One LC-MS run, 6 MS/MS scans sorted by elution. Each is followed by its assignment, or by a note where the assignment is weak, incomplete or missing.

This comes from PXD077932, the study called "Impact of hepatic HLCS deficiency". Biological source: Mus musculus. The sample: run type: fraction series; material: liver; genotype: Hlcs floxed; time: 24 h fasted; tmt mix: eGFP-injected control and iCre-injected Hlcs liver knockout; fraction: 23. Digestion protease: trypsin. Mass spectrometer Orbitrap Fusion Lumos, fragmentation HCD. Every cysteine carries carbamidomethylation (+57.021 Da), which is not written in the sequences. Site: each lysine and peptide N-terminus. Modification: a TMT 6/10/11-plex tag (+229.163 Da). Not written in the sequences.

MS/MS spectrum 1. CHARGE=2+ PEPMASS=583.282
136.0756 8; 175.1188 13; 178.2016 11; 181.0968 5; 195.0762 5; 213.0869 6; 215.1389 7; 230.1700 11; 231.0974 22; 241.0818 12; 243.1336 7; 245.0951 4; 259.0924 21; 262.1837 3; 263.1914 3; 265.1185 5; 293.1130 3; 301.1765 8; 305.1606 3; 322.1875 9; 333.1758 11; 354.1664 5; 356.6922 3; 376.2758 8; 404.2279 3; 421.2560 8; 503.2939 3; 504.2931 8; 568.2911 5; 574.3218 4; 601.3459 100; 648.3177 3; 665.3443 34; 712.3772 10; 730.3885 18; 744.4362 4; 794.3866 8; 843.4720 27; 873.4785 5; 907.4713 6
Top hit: no confident match

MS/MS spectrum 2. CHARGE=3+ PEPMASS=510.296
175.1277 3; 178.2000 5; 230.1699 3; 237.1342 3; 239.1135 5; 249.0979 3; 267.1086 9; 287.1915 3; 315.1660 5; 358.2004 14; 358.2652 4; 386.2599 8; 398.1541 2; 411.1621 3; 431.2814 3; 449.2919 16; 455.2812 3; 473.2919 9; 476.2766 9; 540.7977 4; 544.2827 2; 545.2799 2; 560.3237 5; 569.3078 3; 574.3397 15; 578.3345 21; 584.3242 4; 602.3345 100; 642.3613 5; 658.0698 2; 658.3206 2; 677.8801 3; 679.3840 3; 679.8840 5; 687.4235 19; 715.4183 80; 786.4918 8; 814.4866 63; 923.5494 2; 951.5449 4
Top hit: no peptide assigned

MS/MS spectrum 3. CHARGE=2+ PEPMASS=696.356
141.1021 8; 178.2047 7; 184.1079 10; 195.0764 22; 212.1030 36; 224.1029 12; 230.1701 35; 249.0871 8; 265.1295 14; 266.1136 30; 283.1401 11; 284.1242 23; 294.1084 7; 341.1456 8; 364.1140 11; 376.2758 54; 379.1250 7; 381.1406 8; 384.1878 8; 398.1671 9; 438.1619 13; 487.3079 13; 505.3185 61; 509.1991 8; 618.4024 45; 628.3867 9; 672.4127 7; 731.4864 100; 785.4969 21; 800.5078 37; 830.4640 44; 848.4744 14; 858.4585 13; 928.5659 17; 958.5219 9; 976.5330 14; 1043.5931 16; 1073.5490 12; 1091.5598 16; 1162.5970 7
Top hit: none found

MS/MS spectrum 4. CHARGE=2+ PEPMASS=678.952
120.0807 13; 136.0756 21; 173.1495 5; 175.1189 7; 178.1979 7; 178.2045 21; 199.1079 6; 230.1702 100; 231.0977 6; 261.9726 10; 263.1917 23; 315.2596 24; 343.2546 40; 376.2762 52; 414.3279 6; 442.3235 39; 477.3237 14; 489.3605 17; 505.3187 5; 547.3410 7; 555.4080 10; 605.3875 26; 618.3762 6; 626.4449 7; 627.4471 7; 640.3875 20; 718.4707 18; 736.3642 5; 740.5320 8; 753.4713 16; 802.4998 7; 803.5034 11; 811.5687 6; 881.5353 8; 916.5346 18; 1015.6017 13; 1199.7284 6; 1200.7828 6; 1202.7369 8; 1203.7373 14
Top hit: VLIANGALK, favoured, 75%
Fragment assignments: 230.1702 = whole tag, 376.2762 = y1+, 442.3235 = b2+, 489.3605 = y2+, 555.4080 = b3+, 802.4998 = y6+, 626.4449 = b4+, 414.3279 = a2+
Likely also present: IVYLYTK, charge 2, m/z 679.43; its peaks: 477.3237 = y2+, 605.3875 = b3+, 640.3875 = y3+, 718.4707 = b4+, 753.4713 = y4+, 881.5353 = b5+, 916.5346 = y5+, 1015.6017 = y6+

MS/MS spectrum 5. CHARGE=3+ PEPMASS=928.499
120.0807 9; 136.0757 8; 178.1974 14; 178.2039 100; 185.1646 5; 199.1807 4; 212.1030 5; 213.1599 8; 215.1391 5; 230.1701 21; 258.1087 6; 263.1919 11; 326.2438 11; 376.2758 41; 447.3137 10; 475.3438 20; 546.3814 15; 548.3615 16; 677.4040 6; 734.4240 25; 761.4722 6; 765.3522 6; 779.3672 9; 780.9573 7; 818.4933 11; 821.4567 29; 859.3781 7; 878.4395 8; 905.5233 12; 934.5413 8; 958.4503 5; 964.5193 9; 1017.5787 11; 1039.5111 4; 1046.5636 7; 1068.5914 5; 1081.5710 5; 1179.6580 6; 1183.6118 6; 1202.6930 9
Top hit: unidentified

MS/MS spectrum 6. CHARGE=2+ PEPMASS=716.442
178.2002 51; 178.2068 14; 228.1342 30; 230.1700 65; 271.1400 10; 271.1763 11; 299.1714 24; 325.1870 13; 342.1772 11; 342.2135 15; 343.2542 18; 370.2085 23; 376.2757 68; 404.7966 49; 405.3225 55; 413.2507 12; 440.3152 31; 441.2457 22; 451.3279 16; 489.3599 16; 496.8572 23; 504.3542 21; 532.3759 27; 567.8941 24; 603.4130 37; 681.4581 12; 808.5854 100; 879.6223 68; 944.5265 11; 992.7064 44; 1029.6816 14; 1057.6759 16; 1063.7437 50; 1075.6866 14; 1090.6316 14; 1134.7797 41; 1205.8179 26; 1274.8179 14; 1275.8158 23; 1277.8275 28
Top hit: unassigned